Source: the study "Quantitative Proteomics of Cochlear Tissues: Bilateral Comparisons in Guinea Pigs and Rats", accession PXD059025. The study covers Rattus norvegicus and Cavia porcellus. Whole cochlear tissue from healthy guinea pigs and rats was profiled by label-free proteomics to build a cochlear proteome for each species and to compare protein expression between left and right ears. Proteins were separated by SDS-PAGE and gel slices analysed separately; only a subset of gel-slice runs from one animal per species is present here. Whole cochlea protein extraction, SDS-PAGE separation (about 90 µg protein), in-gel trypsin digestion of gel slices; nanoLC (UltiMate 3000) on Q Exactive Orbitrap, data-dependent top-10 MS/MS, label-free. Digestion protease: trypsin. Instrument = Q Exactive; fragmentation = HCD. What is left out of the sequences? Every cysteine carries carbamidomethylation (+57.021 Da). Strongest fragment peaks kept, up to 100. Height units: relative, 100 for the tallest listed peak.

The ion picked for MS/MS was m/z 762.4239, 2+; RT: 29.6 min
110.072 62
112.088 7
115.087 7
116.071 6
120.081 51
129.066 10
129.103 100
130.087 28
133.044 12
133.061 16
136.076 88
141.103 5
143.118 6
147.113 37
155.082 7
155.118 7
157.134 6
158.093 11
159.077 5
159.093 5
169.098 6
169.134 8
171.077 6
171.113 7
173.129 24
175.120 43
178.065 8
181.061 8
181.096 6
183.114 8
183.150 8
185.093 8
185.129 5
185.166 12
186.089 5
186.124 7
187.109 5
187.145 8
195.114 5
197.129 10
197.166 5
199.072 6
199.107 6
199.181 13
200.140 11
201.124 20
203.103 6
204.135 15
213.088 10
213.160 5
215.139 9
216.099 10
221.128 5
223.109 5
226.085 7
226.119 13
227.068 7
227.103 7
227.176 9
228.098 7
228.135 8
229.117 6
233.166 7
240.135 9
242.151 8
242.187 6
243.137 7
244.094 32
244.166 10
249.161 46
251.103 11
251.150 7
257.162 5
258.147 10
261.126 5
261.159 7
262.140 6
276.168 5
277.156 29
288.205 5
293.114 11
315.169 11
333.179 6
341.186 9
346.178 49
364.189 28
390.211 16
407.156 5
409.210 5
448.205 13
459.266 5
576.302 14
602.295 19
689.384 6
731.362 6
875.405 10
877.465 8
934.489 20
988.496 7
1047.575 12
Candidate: IYSILGSTLKDEGK
Reliability: 0.99
Close rivals: n/a
Molecular formula: C68H114N16O23; Monoisotopic mass: 1522.8243 Da; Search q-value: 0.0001
Fragment annotation: 147.113 [y1+], 204.135 [y2+], 333.179 [y3+], 448.205 [y4+], 576.302 [y5+], 689.384 [y6+], 877.465 [y8+], 934.489 [y9+], 1047.575 [y10+], 277.156 [b2+], 364.189 [b3+], 129.103 [y1-H2O+], 130.087 [y1-NH3+], 186.124 [y2-H2O+], 187.109 [y2-NH3+], 315.169 [y3-H2O+], 346.178 [b3-H2O+], 459.266 [b4-H2O+], 249.161 [a2+], 240.135 [int(LGS-H2O)], 258.147 [int(LGS)], 136.076 [immonium Y]
Likely also present: DQYELLCPDNTR, charge 2, m/z 762.35; its peaks: 175.120 [y1+], 244.094 [b2+], 276.168 [y2+], 390.211 [y3+], 407.156 [b3+], 602.295 [y5+], 875.405 [y7+], 988.496 [y8+]